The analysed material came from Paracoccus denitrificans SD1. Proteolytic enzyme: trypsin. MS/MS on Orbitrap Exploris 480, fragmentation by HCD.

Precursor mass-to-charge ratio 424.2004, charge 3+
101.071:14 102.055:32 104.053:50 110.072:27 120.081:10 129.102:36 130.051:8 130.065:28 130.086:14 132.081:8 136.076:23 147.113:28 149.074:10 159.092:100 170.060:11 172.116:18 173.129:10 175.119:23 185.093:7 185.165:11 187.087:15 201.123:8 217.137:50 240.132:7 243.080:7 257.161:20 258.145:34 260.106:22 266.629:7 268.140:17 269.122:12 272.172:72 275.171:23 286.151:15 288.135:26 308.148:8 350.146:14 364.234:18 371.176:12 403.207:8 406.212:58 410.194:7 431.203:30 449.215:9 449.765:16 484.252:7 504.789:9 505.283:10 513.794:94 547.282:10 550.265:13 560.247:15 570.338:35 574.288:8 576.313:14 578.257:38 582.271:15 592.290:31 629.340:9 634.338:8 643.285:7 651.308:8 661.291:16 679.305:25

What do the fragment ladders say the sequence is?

Taking the precursor at m/z 424.2004 with its charge of 3+, we get a neutral mass of 1269.579 Da.

y ions: C-terminus first, starting mass water plus a proton (19.018):
y1 147.113: +128.095 = K
y2 275.171: +128.058 = Q
y3 406.212: +131.041 = M
y4 592.290: +186.078 = W
Remaining mass between the last y ion and MH+: 678.30 = an open gap

b ions: N-terminus first, starting mass one proton (1.007):
b2 286.151: +285.144 = a mass that would fit E + R, or V + W
b3 449.215: +163.064 = Y
b4 578.257: +129.042 = E
b5 679.305: +101.048 = T

From these steps alone: [gap 285.144]YETWMQK.

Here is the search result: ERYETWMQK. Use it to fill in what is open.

285.144 Da is ER, whose residues add up to 285.144.
Its calculated mass is 1269.581 Da, and the precursor gives 1269.579.

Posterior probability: 0.99
Peak assignments: 159.092 imm(W), 406.212 y3, 104.053 imm(M), 578.257 b4, 129.102 y1-H2O, 258.145 y2-NH3, 102.055 a1, 592.290 y4, 431.203 b3-H2O, 147.113 y1, 288.135 y4-NH3++, 679.305 b5, 136.076 imm(Y), 275.171 y2, 260.106 internal MQ, 257.161 y2-H2O, 268.140 b2-H2O, 661.291 b5-H2O, 286.151 b2, 560.247 b4-H2O, 130.086 y1-NH3, 101.071 imm(Q), 550.265 a4, 269.122 b2-NH3, 449.215 b3, 651.308 a5